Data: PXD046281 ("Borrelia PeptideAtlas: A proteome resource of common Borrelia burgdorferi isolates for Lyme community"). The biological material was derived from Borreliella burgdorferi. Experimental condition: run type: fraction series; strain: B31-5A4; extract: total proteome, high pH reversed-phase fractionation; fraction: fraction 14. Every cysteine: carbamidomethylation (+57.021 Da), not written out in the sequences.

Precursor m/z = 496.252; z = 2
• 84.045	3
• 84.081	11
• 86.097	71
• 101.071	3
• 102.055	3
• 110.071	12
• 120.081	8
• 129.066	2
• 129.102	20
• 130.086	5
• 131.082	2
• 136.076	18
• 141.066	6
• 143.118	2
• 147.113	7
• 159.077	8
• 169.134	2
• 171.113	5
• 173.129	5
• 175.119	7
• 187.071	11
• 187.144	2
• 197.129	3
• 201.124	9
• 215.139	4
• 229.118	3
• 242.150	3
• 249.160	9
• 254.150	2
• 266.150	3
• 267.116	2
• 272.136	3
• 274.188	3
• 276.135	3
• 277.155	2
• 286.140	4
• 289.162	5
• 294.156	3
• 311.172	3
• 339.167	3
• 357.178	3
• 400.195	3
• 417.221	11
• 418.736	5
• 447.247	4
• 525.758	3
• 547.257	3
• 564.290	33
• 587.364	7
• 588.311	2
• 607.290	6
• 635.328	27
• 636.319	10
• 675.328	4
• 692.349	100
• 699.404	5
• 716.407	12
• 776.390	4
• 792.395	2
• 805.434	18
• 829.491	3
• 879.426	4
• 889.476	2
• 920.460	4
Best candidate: AN(deam)LGAFQNR
Reliability: 99%
Not ruled out: nothing close
Calculated monoisotopic mass: 990.4883 Da
Explained intensity: 64%
Measured neutral mass: 990.489 Da
Order taken from the database: none
Annotated peaks:
Imm-Q-NH3: 84.05
Imm-L/I: 86.10
Imm-Q: 101.07
Imm-F: 120.08
internal-GA: 129.07
internal-LG-CO: 143.12
a2: 159.08
internal-LG: 171.11
y1: 175.12
b2: 187.07
internal-N(deam)L-CO: 201.12
internal-N(deam)L: 229.12
internal-LGA: 242.15
y2-NH3: 272.14
internal-FQ: 276.14
internal-N(deam)LG: 286.14
y2: 289.16
b4-H2O: 339.17
b4: 357.18
y3-NH3: 400.20
y3: 417.22
y4: 564.29
y5: 635.33
y6-NH3: 675.33
y6: 692.35
y7: 805.43
y8: 920.46